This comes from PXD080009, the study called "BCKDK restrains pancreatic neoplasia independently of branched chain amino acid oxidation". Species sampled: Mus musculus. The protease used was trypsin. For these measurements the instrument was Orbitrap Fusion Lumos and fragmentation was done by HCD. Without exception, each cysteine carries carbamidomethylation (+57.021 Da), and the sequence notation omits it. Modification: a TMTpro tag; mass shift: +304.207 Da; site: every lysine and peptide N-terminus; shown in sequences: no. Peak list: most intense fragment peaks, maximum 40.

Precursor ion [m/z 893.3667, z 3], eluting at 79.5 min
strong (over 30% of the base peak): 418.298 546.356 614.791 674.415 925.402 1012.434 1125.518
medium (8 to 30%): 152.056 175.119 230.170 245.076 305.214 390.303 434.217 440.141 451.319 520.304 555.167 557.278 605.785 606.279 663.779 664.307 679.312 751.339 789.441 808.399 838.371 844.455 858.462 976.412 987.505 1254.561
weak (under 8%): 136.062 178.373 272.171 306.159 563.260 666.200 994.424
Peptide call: IQQDS[Phospho]ES[Phospho]GDELSSSSTEQMR
Certainty: firm, 99%
Modifications: phosphorylation on S5 and phosphorylation on S7 | Chemical formula: C93[13C]7H167N27[15N]2O50P2S | Monoisotopic mass: 2677.0788 Da | Precursor error: -0.2 ppm | Bonds covered: 15 of 19 | Source protein: Rho GTPase-activating protein 12 (Arhgap12, Q8C0D4) | Location: 207-226 | Species: Mus musculus | Neutral mass: 2677.078 Da | Order taken from the database: S5-D9
Annotated peaks: y1 at 175.119, internal-DE at 245.076, whole tag at 305.214, y2 at 306.159, a1 at 390.303, b1 at 418.298, y3 at 434.217, b2 at 546.356, y4 at 563.260, y5 at 664.307, b3 at 674.415, y6 at 751.339, b4 at 789.441, y7 at 838.371, b5-98 at 858.462, y8 at 925.402, b6-98 at 987.505, y9-18 at 994.424, y9 at 1012.434, y10 at 1125.518, y11 at 1254.561